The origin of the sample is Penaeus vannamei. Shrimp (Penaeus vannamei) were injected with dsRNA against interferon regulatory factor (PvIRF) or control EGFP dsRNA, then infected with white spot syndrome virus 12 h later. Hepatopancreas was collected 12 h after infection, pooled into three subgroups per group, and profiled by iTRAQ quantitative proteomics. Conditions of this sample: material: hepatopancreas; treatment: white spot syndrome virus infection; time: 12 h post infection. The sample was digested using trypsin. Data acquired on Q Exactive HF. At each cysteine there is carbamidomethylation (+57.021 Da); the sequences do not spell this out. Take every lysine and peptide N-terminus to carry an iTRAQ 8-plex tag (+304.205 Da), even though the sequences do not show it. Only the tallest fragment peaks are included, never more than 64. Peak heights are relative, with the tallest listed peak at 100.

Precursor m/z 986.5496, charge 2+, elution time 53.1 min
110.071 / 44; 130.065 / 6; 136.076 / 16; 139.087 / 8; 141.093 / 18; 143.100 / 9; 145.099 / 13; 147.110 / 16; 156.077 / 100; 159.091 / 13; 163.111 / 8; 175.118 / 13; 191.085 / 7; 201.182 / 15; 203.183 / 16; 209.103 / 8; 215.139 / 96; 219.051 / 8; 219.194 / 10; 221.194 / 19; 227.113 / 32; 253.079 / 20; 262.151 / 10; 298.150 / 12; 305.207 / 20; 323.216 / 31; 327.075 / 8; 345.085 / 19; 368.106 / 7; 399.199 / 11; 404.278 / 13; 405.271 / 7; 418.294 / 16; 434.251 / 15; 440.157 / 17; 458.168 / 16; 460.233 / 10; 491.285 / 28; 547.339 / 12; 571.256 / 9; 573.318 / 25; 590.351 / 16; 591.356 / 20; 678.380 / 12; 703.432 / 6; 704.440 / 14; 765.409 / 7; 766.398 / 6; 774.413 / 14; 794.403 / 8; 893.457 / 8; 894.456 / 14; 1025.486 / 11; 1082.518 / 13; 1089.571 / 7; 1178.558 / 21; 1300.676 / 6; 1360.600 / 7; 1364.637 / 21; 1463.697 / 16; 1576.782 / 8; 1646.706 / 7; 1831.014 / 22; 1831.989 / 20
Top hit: LSHTLISDLDIPGMR
Estimated probability: 0.90
Theoretical neutral mass: 1971.0766 Da
Explained intensity: 10%
Source protein: Heme oxygenase (C7M84_018713, A0A3R7LZT1)
Species: Penaeus vannamei
Stretches of unproven order: S2-D10, P12-M14
Labelled peaks:
110.071	imm. H
175.118	y1
418.294	b1
460.233	y4
573.318	y5